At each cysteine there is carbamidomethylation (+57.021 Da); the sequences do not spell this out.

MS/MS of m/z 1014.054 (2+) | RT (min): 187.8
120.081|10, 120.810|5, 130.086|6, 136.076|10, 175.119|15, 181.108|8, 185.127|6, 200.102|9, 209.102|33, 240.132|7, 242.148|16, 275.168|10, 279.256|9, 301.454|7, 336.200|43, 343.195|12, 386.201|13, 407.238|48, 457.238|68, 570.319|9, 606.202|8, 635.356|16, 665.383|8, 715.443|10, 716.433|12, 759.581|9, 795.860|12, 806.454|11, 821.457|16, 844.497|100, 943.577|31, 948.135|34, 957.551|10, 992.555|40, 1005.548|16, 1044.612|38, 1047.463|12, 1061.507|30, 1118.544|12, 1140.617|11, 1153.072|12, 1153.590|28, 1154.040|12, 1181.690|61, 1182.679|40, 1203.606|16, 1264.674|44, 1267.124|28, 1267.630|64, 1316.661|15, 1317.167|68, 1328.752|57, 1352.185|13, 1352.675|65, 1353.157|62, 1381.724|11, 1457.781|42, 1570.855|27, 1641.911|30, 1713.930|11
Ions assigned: 120.081 Imm-F; 175.119 y1+; 240.132 b2-H2O+; 386.201 b3+; 457.238 b4+; 570.319 b5+; 821.457 y14++; 844.497 y7+; 943.577 y8+; 1005.548 prec-NH3++; 1044.612 y9+; 1181.690 y10+; 1328.752 y11+; 1457.781 y12+; 1570.855 y13+; 1641.911 y14+
Possible sequences:
* [+43.0058]-TLQALEFHTVPFQLLAR - confident
Modified residues: carbamylation on the N-terminus
Matched intensity: 36%
Bond coverage: 9 of 16
From protein: Galectin-3-binding protein (LGALS3BP, Q08380)
Residues: 377-393
Precursor neutral mass: 2026.093 Da
Residues the ladder does not order: T1-Q3, P11-A16

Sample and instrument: The origin of the sample is Homo sapiens. Recorded for this sample: material: conditioned medium (secretome); treatment: normoxia (21% oxygen); time: 24 h; medium: serum-free DMEM; method: SILAC (heavy R10/K8 and light R0/K0, mixed 1:1); silac mix: bone tropic heavy, parental light. The digestion used trypsin. Fragmented using HCD.